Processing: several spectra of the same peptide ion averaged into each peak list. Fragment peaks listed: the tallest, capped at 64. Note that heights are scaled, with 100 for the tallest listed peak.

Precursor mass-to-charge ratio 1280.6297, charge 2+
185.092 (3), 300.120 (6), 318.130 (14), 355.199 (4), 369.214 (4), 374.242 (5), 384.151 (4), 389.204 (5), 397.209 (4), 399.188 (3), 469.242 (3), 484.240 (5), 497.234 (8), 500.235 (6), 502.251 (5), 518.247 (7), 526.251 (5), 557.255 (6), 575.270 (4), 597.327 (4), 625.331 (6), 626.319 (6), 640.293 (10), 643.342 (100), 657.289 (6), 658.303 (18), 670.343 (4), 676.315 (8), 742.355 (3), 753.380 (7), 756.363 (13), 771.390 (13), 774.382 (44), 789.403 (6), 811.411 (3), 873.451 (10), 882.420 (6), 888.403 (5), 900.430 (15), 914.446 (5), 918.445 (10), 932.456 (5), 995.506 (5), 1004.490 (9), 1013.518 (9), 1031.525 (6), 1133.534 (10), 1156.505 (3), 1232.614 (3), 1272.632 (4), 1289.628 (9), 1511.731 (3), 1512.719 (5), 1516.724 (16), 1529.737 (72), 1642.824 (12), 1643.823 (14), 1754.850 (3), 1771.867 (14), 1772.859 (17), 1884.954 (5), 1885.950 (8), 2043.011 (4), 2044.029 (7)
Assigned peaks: 374.242: y3, 643.342: y6, 774.382: y7, 873.451: y8, 1004.490: y9, 1133.534: y10, 1232.614: y11, 1289.628: y12, 1529.737: y14, 1642.824: y15, 1771.867: y16, 1884.954: y17, 2043.011: y19, 318.130: b3, 518.247: b5, 575.270: b6, 676.315: b7, 789.403: b8, 918.445: b9, 1031.525: b10, 625.331: y6-H2O, 626.319: y6-NH3, 756.363: y7-H2O, 1511.731: y14-H2O, 1512.719: y14-NH3, 1754.850: y16-NH3, 185.092: b2-H2O, 300.120: b3-H2O, 399.188: b4-H2O, 500.235: b5-H2O, 557.255: b6-H2O, 658.303: b7-H2O, 771.390: b8-H2O, 900.430: b9-H2O, 1013.518: b10-H2O, 384.151: internal-PGDN, 397.209: internal-PE(me)GV, 497.234: internal-PGDNI, 526.251: internal-PE(me)GVE, 657.289: internal-PE(me)GVEM, 1643.823: y15 iso1, 1772.859: y16 iso1, 1885.950: y17 iso1, 2044.029: y19 iso1
Proposed sequence: TTDVTGTIELPE(me)GVEMVMPGDNIK (confident, 99%)
Modified residues: methylation on E12
Formula: C109H182N26O40S2
Calculated mass: 2559.2448 Da
Explained intensity: 83%
Cleavages seen: 15 of 23
Residues whose order the peaks leave open: T1-D3, V4-T5, P11-E12, P19-D21, N22-K24

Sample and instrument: The sample comes from Escherichia coli. Tandem mass spectra were obtained by HCD.